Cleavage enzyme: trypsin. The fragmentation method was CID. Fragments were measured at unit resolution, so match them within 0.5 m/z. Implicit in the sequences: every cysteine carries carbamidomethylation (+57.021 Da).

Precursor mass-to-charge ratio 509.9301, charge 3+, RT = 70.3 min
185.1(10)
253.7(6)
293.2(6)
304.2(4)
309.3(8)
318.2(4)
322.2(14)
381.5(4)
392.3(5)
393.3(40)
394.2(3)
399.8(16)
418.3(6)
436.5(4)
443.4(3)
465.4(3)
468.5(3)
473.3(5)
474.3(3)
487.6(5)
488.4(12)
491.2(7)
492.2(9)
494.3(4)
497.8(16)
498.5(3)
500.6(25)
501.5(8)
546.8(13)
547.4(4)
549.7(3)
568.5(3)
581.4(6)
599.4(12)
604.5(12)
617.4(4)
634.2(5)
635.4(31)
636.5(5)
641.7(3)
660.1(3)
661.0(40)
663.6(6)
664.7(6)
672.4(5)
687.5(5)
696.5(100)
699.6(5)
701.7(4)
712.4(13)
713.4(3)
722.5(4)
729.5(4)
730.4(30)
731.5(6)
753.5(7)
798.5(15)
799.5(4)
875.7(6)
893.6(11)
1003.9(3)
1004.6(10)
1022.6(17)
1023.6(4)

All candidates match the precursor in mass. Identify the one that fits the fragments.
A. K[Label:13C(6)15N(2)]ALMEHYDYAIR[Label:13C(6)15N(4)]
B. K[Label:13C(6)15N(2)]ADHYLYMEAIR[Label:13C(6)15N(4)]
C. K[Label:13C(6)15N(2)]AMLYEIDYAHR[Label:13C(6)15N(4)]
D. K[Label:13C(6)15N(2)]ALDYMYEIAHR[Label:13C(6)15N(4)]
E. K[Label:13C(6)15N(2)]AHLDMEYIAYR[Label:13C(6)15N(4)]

Answer: D

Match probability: 99%
Interpreted peaks: 185.1: y1, 253.7: y4 2+, 322.2: y2, 393.3: y3, 394.2: y3 iso1, 399.8: y6 2+, 418.3: b4-H2O, 465.4: y7 2+, 488.4: y4-H2O, 546.8: y8 2+, 568.5: b9 2+, 581.4: b5-H2O, 599.4: b5, 604.5: y9 2+, 617.4: y5-H2O, 635.4: y5, 636.5: y5 iso1, 661.0: y10 2+, 672.4: b11 2+, 696.5: y11 2+, 712.4: b6-H2O, 730.4: b6, 731.5: b6 iso1, 798.5: y6, 799.5: y6 iso1, 893.6: b7, 1022.6: b8, 1023.6: b8 iso1